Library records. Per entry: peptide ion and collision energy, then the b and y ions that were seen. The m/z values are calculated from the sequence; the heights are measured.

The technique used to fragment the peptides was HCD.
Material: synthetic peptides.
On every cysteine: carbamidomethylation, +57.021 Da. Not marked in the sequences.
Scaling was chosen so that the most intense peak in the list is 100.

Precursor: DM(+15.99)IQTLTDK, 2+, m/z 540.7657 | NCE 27
147.113 = 14 y(1)
262.140 = 15 y(2)
263.070 = 100 b(2)
363.187 = 24 y(3)
376.154 = 15 b(3)
409.735 = 3 y(7)^2
476.271 = 12 y(4)
483.252 = 5 y(8)^2
504.212 = 3 b(4)
577.319 = 43 y(5)
605.260 = 4 b(5)
705.378 = 56 y(6)
818.462 = 85 y(7)

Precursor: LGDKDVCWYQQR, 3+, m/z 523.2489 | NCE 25
171.113 = 6 b(2)
175.119 = 7 y(1)
216.122 = 2 y(3)^2
297.653 = 14 y(4)^2
303.178 = 16 y(2)
314.669 = 1 b(6)^2
390.693 = 9 y(5)^2
394.684 = 11 b(7)^2
414.235 = 1 b(4)
431.236 = 61 y(3)
470.708 = 7 y(6)^2
487.724 = 12 b(8)^2
529.262 = 4 b(5)
569.255 = 3 b(9)^2
594.299 = 75 y(4)
628.330 = 20 b(6)
633.285 = 2 b(10)^2
641.803 = 6 y(9)^2
699.317 = 20 y(10)^2
727.828 = 100 y(11)^2
780.379 = 49 y(5)
788.361 = 45 b(7)
940.409 = 5 y(6)
974.440 = 21 b(8)
1039.478 = 2 y(7)
1137.503 = 2 b(9)
1154.505 = 2 y(8)

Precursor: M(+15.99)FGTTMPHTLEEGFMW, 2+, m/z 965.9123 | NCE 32
205.097 = 100 y(1)
295.111 = 47 b(2)
336.138 = 77 y(2)
352.133 = 26 b(3)
453.180 = 10 b(4)
510.717 = 7 b(9)^2
567.260 = 5 b(10)^2
631.781 = 14 b(11)^2
696.302 = 8 b(12)^2
724.813 = 18 b(13)^2
798.347 = 5 b(14)^2
919.380 = 6 b(8)
1020.428 = 4 b(9)
1133.512 = 10 b(10)
1246.556 = 21 y(10)
1262.554 = 13 b(11)
1391.597 = 11 b(12)
1448.618 = 31 b(13)
1478.644 = 6 y(12)
1579.692 = 7 y(13)
1595.687 = 25 b(14)
1636.713 = 6 y(14)
1726.727 = 6 b(15)

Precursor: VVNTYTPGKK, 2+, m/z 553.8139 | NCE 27
147.113 = 5 y(1)
199.144 = 47 b(2)
275.208 = 1 y(2)
313.187 = 11 b(3)
332.229 = 1 y(3)
397.724 = 1 y(7)^2
414.235 = 6 b(4)
429.282 = 19 y(4)
454.745 = 42 y(8)^2
504.280 = 23 y(9)^2
530.330 = 15 y(5)
577.298 = 2 b(5)
678.346 = 3 b(6)
693.393 = 22 y(6)
794.441 = 24 y(7)
908.484 = 100 y(8)
960.515 = 1 b(9)
1007.552 = 6 y(9)

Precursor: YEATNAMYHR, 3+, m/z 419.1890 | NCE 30
175.119 = 92 y(1)
293.113 = 26 b(2)
312.178 = 42 y(2)
396.185 = 19 y(6)^2
446.708 = 31 y(7)^2
475.241 = 100 y(3)
482.227 = 21 y(8)^2
606.282 = 61 y(4)
677.319 = 47 y(5)
791.362 = 50 y(6)

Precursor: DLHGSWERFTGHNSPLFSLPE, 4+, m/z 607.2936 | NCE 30
148.060 = 15 y(1)
229.118 = 5 b(2)
245.113 = 100 y(2)
358.197 = 2 y(3)
366.177 = 4 b(3)
513.236 = 2 b(13)^3
542.247 = 11 b(14)^3
574.597 = 7 b(15)^3
612.292 = 25 b(16)^3
661.315 = 6 b(17)^3
690.326 = 13 b(18)^3
712.329 = 2 b(12)^2
728.020 = 1 b(19)^3
769.350 = 3 b(13)^2
812.866 = 12 b(14)^2
917.935 = 11 b(16)^2
991.469 = 3 b(17)^2
1034.985 = 6 b(18)^2